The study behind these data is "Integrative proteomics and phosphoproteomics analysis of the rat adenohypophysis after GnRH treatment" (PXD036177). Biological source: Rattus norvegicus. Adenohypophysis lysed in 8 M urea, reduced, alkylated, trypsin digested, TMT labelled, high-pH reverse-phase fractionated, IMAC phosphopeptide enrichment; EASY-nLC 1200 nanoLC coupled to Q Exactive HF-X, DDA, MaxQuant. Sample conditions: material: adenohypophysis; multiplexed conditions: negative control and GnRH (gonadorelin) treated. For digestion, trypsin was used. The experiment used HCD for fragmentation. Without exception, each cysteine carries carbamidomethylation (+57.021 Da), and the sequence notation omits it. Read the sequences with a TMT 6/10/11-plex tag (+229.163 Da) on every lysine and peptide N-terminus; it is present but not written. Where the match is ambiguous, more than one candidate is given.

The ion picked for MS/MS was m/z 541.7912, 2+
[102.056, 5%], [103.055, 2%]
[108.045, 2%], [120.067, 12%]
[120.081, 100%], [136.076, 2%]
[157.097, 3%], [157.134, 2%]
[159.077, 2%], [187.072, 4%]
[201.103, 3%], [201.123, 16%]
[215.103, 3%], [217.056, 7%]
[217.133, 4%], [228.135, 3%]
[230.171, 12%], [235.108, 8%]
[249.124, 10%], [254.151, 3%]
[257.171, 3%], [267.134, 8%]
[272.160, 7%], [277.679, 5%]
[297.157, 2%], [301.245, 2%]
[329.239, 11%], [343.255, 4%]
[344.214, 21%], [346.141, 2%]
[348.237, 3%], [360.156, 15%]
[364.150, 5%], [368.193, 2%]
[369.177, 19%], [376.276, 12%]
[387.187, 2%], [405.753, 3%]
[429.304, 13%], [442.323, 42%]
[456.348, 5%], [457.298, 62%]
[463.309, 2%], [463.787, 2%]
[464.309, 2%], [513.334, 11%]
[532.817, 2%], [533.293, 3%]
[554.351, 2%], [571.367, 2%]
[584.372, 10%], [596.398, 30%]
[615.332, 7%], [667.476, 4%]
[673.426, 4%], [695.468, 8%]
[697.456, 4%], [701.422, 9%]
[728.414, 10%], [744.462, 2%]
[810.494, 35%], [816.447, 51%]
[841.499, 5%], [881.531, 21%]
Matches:
  NLPFDFT (confidence 98%)
Mods: only the fixed ones
Formula: C49[13C]4H76N9[15N]O14
Calculated mass: 1081.5647 Da
Cleavages seen: 6 of 6
Protein: Heterogeneous nuclear ribonucleoprotein M (Hnrnpm, Q62826)
Peptide ends: one end was not made by the enzyme
Stretches of unproven order: none
Ion assignments:
102.06 y1-18
120.07 y1
120.08 immonium F
230.17 intact tag
249.12 y2-18
267.13 y2
344.21 b1
360.16 internal PFD
364.15 y3-18
429.30 a2
457.30 b2
554.35 b3
673.43 a4
701.42 b4
816.45 b5